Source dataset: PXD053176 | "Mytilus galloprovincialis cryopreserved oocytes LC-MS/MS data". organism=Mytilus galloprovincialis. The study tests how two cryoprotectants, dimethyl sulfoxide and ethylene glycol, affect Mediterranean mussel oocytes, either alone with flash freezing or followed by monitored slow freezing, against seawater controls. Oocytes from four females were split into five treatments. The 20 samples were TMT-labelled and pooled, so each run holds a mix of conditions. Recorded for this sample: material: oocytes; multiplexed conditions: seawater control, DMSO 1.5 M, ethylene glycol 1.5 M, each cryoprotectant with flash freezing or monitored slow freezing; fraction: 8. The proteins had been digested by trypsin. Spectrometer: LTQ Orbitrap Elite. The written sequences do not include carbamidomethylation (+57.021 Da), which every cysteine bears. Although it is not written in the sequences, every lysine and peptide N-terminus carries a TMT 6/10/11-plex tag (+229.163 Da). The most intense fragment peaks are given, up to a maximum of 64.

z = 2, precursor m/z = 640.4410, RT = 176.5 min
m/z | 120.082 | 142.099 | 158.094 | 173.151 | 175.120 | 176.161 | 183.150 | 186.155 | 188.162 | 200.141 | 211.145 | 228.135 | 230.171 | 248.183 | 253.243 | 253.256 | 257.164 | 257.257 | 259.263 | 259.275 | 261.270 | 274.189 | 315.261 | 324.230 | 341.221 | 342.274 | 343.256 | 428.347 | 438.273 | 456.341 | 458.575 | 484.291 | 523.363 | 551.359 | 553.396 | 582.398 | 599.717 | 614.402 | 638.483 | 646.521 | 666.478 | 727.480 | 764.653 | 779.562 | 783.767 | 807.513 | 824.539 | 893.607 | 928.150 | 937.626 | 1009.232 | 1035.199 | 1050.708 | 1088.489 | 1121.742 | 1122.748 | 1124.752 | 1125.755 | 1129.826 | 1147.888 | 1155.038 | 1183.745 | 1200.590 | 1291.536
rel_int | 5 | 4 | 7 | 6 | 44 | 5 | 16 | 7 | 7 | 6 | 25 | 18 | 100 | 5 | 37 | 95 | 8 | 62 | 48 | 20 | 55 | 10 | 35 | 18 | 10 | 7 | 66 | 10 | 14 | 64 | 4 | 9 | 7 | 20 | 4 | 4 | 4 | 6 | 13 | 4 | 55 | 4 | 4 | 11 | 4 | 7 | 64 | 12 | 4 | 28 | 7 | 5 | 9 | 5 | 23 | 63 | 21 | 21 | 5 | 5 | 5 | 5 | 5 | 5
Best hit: LLPLINLVR [confident, 99%]
Formula: C58[13C]4H111N14[15N]O13
Calculated monoisotopic mass: 1278.8590 Da
Precursor error: +6.6 ppm
Backbone bonds with an ion: 8 of 8
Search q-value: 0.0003
Taxon: Mytilus galloprovincialis
Precursor neutral mass: 1278.867 Da
Order taken from the database: none
Interpreted peaks:
y1-NH3 158.094
y1 175.120
tag ion 230.171
y2-NH3 257.164
y2 274.189
a1 315.261
LPL internal 324.230
LIN internal 341.221
b1 343.256
a2 428.347
PLIN internal 438.273
b2 456.341
y4-NH3 484.291
PLINL internal 551.359
b3 553.396
y5 614.402
a4 638.483
b4 666.478
y6 727.480
b5 779.562
y7-NH3 807.513
y7 824.539
b6 893.607
y8 937.626